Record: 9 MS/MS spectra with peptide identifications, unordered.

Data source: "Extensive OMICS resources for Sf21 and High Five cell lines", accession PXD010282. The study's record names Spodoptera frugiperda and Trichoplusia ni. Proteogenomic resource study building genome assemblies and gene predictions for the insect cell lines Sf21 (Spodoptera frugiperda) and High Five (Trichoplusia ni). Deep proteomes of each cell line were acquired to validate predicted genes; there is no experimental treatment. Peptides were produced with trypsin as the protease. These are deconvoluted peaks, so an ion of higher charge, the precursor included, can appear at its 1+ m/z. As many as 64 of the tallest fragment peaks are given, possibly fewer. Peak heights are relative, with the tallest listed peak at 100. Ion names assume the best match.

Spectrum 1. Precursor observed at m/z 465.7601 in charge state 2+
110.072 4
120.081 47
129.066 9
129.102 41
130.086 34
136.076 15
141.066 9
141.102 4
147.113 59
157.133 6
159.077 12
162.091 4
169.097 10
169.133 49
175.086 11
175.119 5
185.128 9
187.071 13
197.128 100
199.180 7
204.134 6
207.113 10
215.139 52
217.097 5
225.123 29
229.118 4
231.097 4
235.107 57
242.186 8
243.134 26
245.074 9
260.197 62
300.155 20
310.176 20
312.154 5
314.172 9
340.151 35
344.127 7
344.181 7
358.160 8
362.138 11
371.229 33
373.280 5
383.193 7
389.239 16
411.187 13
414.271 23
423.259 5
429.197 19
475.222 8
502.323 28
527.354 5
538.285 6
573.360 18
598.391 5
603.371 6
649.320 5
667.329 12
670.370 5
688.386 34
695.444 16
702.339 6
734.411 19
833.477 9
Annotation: 260.197: y2, 147.113: y1, 215.139: a2, 129.102: y1-H2O, 340.151: b3-H2O, 688.386: y6, 130.086: y1-NH3, 371.229: y3-H2O, 225.123: b2-H2O, 502.323: y4, 243.134: b2, 300.155: LDA internal, 429.197: b4, 573.360: y5, 389.239: y3, 411.187: b4-H2O, 187.071: DA internal, 159.077: DA-CO internal, 314.172: ALE internal, 185.128: AL internal, 358.160: b3, 242.186: y2-H2O, 157.133: AL-CO internal, 670.370: y6-H2O, 229.118: LD internal
Peptide matches:
1) ELDALELK (prob. 0.99)
Calculated mass: 929.5070 Da
Matched intensity: 52%

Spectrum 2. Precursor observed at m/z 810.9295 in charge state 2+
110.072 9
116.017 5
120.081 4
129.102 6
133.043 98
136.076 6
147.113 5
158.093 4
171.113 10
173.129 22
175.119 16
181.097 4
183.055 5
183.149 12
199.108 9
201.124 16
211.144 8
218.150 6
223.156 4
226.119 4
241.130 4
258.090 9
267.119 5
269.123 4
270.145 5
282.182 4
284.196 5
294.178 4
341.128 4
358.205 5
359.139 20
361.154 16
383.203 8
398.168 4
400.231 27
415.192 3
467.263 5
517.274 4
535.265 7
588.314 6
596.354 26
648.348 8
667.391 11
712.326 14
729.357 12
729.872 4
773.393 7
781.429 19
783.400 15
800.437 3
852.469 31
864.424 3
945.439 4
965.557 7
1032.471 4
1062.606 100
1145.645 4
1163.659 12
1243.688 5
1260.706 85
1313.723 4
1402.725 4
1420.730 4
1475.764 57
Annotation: 1062.606: y10, 133.043: immonium C(cam), 1260.706: y12, 852.469: y8, 400.231: y3, 596.354: y5, 173.129: a2, 359.139: C(cam)PT internal, 781.429: y7, 175.119: y1, 361.154: b3, 201.124: b2, 1163.659: y11, 183.149: PI-CO internal, 667.391: y6, 171.113: PT-CO internal, 258.090: C(cam)P internal, 199.108: PT internal, 383.203: y3-NH3, 211.144: PI internal, 965.557: y9, 467.263: PIANA internal, 1243.688: y12-NH3, 1145.645: y11-H2O, 158.093: y1-NH3, 1402.725: y13-H2O, 282.182: PIA internal, 226.119: PQ internal, 181.097: PT-H2O internal, 1420.730: y13, 341.128: C(cam)PT-H2O internal
Peptide matches:
1) SLC(cam)PTPIANAPVPQR (prob. 0.99)
Calculated mass: 1619.8454 Da
Matched intensity: 71%

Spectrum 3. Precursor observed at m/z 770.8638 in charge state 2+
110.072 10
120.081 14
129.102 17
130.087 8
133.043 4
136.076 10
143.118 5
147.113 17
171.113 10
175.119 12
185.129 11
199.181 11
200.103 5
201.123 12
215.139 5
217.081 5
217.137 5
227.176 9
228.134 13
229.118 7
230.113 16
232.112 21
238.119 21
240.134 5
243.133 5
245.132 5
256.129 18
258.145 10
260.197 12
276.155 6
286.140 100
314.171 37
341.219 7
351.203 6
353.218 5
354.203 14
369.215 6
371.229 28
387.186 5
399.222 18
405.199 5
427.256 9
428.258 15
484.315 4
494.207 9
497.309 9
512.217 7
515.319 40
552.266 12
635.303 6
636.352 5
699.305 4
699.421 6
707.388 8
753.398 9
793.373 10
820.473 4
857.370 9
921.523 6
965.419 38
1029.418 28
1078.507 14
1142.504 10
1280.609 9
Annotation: 286.140: b3, 965.419: y9-CH4SO, 1029.418: y9, 371.229: a4, 399.222: b4, 147.113: y1, 129.102: y1-H2O, 1078.507: y10-CH4SO, 120.081: immonium F, 552.266: y4, 171.113: b2, 793.373: y7-CH4SO, 1142.504: y10, 258.145: a3, 857.370: y7, 130.087: y1-NH3, 276.155: y2, 635.303: y5-CH4SO, 405.199: y3, 143.118: a2, 387.186: y3-H2O, 699.305: y5
Peptide matches:
1) IGDLLGDSAM(ox)FEEK (prob. 0.99)
Calculated mass: 1539.7127 Da
Matched intensity: 46%

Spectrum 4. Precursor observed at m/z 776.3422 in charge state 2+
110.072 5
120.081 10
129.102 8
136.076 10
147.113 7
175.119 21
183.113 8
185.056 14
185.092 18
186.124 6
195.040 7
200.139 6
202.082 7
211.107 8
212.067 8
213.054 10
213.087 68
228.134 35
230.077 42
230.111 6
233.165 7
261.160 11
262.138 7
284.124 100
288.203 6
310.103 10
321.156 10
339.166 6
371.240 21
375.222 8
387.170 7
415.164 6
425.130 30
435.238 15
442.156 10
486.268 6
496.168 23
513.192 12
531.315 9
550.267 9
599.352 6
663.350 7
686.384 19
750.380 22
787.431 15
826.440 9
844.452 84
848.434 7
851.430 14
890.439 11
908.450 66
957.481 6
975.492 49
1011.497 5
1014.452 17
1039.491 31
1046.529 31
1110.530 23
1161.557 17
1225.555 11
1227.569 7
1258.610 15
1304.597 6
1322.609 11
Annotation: 284.124: PDA internal, 844.452: y8-CH4SO, 908.450: y8, 975.492: y9-CH4SO, 230.077: b2, 1039.491: y9, 1046.529: y10-CH4SO, 425.130: b4-NH3, 496.168: b5-NH3, 1110.530: y10, 750.380: y6, 175.119: y1, 371.240: y3-CH4SO, 686.384: y6-CH4SO, 1161.557: y11-CH4SO, 787.431: y7-CH4SO, 435.238: y3, 1258.610: y12-CH4SO, 851.430: y7, 513.192: b5, 1322.609: y12, 890.439: y8-H2O, 1225.555: y11, 442.156: b4, 310.103: b3-NH3, 550.267: y4, 212.067: b2-H2O, 202.082: a2, 663.350: y5, 415.164: PDAM internal, 486.268: y4-CH4SO, 288.203: y2, 599.352: y5-CH4SO, 1304.597: y12-H2O
Peptide matches:
1) DNPDAMGTSLDM(ox)LR (prob. 0.99)
Calculated mass: 1550.6705 Da
Matched intensity: 69%

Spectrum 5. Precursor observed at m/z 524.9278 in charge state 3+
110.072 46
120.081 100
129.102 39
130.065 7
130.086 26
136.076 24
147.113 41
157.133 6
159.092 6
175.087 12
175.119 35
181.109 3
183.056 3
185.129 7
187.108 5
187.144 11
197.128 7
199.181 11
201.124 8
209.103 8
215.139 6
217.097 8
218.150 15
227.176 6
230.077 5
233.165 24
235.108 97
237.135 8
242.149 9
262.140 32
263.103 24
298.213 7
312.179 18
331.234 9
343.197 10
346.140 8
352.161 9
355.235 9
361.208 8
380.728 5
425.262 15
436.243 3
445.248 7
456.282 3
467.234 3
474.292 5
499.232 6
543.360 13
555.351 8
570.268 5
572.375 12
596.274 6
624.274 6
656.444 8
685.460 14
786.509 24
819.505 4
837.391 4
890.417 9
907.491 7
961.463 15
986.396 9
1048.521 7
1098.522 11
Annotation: 120.081: immonium F, 110.072: immonium H, 147.113: y1, 129.102: y1-H2O, 262.140: y2, 130.086: y1-NH3, 233.165: a2, 961.463: y8, 1098.522: y9, 343.197: y3-H2O, 890.417: y7, 352.161: DVH internal, 361.208: y3, 159.092: immonium W, 499.232: FDVH internal, 474.292: y4, 456.282: y4-H2O, 181.109: y3^2
Peptide matches:
1) LFDVHAWDDLVDK (prob. 0.99)
Calculated mass: 1571.7620 Da
Matched intensity: 42%

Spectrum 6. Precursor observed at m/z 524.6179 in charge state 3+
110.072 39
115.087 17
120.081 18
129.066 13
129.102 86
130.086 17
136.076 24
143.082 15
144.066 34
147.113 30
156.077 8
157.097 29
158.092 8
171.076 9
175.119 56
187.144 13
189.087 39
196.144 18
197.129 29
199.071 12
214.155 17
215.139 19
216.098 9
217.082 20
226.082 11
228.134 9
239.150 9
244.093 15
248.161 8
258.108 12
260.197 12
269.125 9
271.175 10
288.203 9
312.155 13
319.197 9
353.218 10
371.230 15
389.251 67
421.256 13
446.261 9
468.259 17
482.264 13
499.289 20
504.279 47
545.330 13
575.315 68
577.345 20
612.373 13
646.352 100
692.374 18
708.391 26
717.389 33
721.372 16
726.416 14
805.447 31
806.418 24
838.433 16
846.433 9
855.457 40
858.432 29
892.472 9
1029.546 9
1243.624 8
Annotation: 646.352: y6, 575.315: y5, 389.251: y3, 175.119: y1, 504.279: y4, 855.457: b7, 189.087: DT-CO internal, 717.389: y7, 197.129: TL-H2O internal, 217.082: DT internal, 499.289: b4, 215.139: TL internal, 115.087: AA-CO internal, 838.433: b7-NH3, 143.082: AA internal, 244.093: NE internal, 371.230: b3, 726.416: b6, 612.373: b5, 187.144: TL-CO internal, 482.264: b4-NH3, 199.071: DT-H2O internal, 258.108: EQ internal, 226.082: NE-H2O internal, 271.175: y2-NH3, 353.218: b3-H2O, 216.098: NE-CO internal, 846.433: y8, 288.203: y2, 228.134: LN internal, 158.092: y1-NH3
Peptide matches:
1) KLEQLNEAAADTLR (prob. 0.99)
Calculated mass: 1570.8315 Da
Matched intensity: 54%

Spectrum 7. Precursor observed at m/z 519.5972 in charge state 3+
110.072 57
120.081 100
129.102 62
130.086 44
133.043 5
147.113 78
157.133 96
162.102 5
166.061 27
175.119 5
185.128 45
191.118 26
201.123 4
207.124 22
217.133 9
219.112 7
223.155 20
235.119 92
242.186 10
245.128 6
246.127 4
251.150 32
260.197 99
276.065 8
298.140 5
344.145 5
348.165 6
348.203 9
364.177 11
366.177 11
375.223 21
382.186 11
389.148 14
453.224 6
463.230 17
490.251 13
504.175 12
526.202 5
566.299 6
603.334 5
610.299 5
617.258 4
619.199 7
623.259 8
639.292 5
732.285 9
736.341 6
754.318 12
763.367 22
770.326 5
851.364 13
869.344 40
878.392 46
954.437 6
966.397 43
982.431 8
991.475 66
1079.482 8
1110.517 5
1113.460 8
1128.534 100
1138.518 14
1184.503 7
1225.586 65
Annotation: 120.081: immonium F, 1128.534: y9, 260.197: y2, 157.133: a2, 235.119: PH internal, 147.113: y1, 991.475: y8, 1225.586: y10, 129.102: y1-H2O, 110.072: immonium H, 878.392: y7, 185.128: b2, 130.086: y1-NH3, 251.150: HL internal, 191.118: AF-CO internal, 207.124: PH-CO internal, 763.367: y6, 375.223: y3, 223.155: HL-CO internal, 463.230: PHLD internal, 389.148: LDC(cam) internal, 490.251: y4, 504.175: DC(cam)LD internal, 382.186: y6^2, 366.177: HLD internal, 242.186: y2-H2O, 348.203: PHL internal, 217.133: FP-CO internal, 276.065: DC(cam) internal, 623.259: PHLDC(cam) internal, 219.112: AF internal, 736.341: PHLDC(cam)L internal, 453.224: AFPH internal, 245.128: FP internal, 344.145: LDD internal, 1110.517: y9-H2O, 603.334: y5, 133.043: immonium C(cam)
Peptide matches:
1) LAFPHLDC(cam)LDDLK (prob. 0.99)
Calculated mass: 1555.7705 Da
Matched intensity: 82%

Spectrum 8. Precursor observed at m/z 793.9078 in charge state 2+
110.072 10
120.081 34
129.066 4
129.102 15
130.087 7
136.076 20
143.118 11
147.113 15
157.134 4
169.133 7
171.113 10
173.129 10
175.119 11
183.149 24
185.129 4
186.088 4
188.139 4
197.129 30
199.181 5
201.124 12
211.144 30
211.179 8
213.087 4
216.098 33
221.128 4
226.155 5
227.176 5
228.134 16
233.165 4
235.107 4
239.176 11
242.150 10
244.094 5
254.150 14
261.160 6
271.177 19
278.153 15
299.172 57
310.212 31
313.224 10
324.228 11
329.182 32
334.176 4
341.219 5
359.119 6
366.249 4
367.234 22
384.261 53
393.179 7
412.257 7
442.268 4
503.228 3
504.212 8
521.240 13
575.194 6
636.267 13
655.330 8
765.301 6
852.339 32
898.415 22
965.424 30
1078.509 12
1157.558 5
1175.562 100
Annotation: 1175.562: y10, 299.172: b4, 384.261: a5, 852.339: y7, 965.424: y8, 271.177: a4, 228.134: GLG internal, 129.102: y1-H2O, 147.113: y1, 278.153: y2, 521.240: y4, 636.267: y5, 1078.509: y9, 324.228: LPL internal, 242.150: b3, 655.330: PLLSED internal, 504.212: y4-NH3, 130.087: y1-NH3, 412.257: b5, 393.179: y3, 765.301: y6, 359.119: DQD internal, 341.219: GLGL internal, 1157.558: y10-H2O, 129.066: b2, 503.228: y4-H2O
Peptide matches:
1) AGLGLPLLSEDQDMK (prob. 0.99)
Calculated mass: 1585.8022 Da
Matched intensity: 50%

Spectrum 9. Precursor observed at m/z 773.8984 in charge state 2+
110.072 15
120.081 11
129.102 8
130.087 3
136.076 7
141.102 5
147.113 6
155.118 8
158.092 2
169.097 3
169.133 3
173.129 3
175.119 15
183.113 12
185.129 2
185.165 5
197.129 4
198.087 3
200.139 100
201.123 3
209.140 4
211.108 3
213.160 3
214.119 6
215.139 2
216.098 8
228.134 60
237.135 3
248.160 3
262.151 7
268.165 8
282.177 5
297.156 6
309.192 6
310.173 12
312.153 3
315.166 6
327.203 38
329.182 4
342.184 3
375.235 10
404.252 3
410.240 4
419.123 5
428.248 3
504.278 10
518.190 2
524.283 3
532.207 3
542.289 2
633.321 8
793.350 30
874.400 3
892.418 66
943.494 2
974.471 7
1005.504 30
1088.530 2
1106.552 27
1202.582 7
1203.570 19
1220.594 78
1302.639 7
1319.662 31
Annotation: 200.139: a2, 1220.594: y10, 892.418: y7, 228.134: b2, 327.203: b3, 1319.662: y11, 793.350: y6, 1005.504: y8, 1106.552: y9, 1203.570: y10-NH3, 175.119: y1, 310.173: b3-NH3, 183.113: IS-H2O internal, 504.278: y4, 375.235: y3, 216.098: NT internal, 633.321: y5, 1302.639: y11-NH3, 262.151: y2, 1202.582: y10-H2O, 315.166: VNT internal, 309.192: b3-H2O, 214.119: VN internal, 297.156: VNT-H2O internal, 419.123: C(cam)EE internal, 185.165: LV-CO internal, 329.182: NTI internal, 197.129: TI-H2O internal, 173.129: IS-CO internal, 198.087: NT-H2O internal, 524.283: b5-H2O, 201.123: IS internal, 211.108: b2-NH3, 428.248: LVNT internal, 532.207: C(cam)EEI internal, 213.160: LV internal, 215.139: TI internal, 518.190: VC(cam)EE internal, 542.289: b5, 158.092: y1-NH3
Peptide matches:
1) NLVNTIVC(cam)EEISR (prob. 0.99)
Calculated mass: 1545.7821 Da
Matched intensity: 84%